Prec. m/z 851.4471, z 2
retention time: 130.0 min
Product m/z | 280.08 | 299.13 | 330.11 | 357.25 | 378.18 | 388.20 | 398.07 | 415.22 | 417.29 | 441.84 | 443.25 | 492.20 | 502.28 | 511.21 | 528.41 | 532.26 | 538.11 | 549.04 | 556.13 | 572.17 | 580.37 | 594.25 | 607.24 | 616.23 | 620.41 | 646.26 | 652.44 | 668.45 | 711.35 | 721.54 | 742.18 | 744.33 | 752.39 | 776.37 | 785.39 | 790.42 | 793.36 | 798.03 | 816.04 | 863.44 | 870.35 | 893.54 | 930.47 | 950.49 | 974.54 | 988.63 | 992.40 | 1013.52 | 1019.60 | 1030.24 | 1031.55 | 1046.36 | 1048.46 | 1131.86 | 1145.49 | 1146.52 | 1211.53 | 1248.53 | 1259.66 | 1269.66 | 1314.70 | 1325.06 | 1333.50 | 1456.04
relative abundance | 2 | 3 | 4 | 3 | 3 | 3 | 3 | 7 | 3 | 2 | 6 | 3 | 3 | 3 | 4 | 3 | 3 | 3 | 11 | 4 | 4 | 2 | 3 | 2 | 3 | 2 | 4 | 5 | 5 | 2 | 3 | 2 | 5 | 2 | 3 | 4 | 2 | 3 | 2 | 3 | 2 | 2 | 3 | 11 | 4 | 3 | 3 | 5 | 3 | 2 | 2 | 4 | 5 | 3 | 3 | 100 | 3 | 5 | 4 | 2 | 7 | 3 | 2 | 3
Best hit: LDDVIPVTPTLGC[Carbamidomethyl]SSK, very likely
Calculated monoisotopic mass: 1700.8655 Da | Error: +8.3 ppm | Precursor neutral mass: 1700.880 Da
Fragment matches: 415.22 a4; 443.25 b4; 538.11 y5; 556.13 b5; 950.49 b9 or y9; 1031.55 y10-H2O; 1146.52 y11; 1259.66 y12

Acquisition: The sample material stems from Leishmania donovani. Proteolysis: trypsin. Instrument = LTQ Orbitrap Velos. The fragment scans are low resolution (about ±0.5 m/z).